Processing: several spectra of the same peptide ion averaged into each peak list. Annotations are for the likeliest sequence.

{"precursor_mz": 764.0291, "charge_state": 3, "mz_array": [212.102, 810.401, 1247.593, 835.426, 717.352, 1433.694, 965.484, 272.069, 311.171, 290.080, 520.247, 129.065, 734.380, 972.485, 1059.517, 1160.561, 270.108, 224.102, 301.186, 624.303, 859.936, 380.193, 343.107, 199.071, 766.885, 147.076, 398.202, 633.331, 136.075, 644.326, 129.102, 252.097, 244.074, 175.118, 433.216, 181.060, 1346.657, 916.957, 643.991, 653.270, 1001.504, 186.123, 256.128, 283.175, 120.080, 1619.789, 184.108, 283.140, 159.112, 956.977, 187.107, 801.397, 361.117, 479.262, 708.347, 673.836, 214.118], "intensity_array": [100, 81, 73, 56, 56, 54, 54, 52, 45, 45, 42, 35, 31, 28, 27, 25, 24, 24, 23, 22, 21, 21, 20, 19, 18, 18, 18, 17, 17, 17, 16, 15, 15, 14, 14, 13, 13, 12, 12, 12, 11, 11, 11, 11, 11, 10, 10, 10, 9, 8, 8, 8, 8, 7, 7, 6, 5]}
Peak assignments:
175.118,y1
433.216,y5
520.247,y6
633.331,y7
734.380,y8
835.426,y9
972.485,y10
1059.517,y11
1160.561,y12
1247.593,y13
624.303,y13++
1346.657,y14
673.836,y14++
1433.694,y15
717.352,y15++
766.885,y16++
1619.789,y17
810.401,y17++
859.936,y18++
916.957,y19++
965.484,y20++
643.991,y20+++
290.080,b2
361.117,b3
708.347,y15-H2O++
801.397,y17-H2O++
956.977,y20-NH3++
272.069,b2-H2O
343.107,b3-H2O
653.270,b6-H2O
159.112,int(VS-CO)
184.108,int(PN-CO)
186.123,int(NV-CO)
187.107,int(VS)
212.102,int(PN)
214.118,int(NV)
283.140,int(APN)
311.171,int(PNV)
398.202,int(PNVS)
644.326,y20+++ iso1
Peptide: EC[Carbamidomethyl]APNVSVSVSTSHTTISGGGSR
Conf.: 0.99
Could also be: none
Modified residues: carbamidomethylation on C2
Calculated monoisotopic mass: 2289.0655 Da
Bond coverage: 18 of 22
Source protein: Keratin, type II cytoskeletal 1 (KRT1, P04264)
Position in protein: 496-518
Species: Homo sapiens
Residues whose order the peaks leave open: E1-C2, G19-S22

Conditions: Sample organism: Homo sapiens. For these spectra the fragmentation method was HCD.